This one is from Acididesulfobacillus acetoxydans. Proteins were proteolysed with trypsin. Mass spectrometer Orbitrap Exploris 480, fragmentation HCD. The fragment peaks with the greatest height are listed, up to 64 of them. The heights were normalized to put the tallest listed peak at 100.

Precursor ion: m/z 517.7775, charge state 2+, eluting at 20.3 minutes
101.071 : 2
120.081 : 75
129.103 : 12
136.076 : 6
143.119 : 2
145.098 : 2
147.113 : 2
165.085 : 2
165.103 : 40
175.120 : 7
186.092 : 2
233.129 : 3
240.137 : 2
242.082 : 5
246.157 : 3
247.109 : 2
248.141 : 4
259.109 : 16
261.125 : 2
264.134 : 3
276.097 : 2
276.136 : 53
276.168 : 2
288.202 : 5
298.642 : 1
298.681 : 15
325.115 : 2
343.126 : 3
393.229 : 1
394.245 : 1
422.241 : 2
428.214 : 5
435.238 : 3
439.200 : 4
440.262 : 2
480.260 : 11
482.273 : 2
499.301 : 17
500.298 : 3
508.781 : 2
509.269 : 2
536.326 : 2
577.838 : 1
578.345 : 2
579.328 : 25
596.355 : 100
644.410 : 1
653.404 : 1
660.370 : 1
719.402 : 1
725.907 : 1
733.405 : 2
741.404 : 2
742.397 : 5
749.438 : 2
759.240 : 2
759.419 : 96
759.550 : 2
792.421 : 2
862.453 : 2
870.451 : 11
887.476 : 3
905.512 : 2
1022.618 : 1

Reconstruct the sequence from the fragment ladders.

The precursor appears at m/z 517.7775 with charge 2+; its neutral mass is 1033.540 Da.

y ions read from the C-terminal end; the starting point is water plus a proton (19.018):
y1 175.120: +156.102 = R
y2 288.202: +113.082 = L/I
y4 499.301: +211.099 = a mass that would fit N + P
y5 596.355: +97.054 = P
y6 759.419: +163.064 = Y
y7 887.476: +128.057 = Q
The whole peptide (MH+) lies 147.07 above the last y ion, matching F

Reading from the N-terminal end, the b series starts at a proton (1.007):
b2 276.136: +275.129 = a mass that would fit F + Q, or K + M(+15.99)
b3 439.200: +163.064 = Y

That gives FQYP(211.099 Da)LR; these steps do not settle the rest. Read L as L or I.

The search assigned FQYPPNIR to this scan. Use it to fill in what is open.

PN weighs 211.096, for the gap of 211.099.
The whole peptide comes to 1033.535 Da, against 1033.540 measured.

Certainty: 99%
Ion assignments: 101.07 (Imm-Q); 120.08 (Imm-F); 136.08 (Imm-Y); 175.12 (y1); 233.13 (internal YP-CO); 248.14 (a2); 259.11 (b2-NH3); 261.13 (internal YP); 276.14 (b2); 288.20 (y2); 298.68 (y5++); 422.24 (internal PPNI); 439.20 (b3); 482.27 (y4-NH3); 499.30 (y4); 509.27 (prec-NH3++); 579.33 (y5-NH3); 596.36 (y5); 742.40 (y6-NH3); 759.42 (y6); 870.45 (y7-NH3); 887.48 (y7)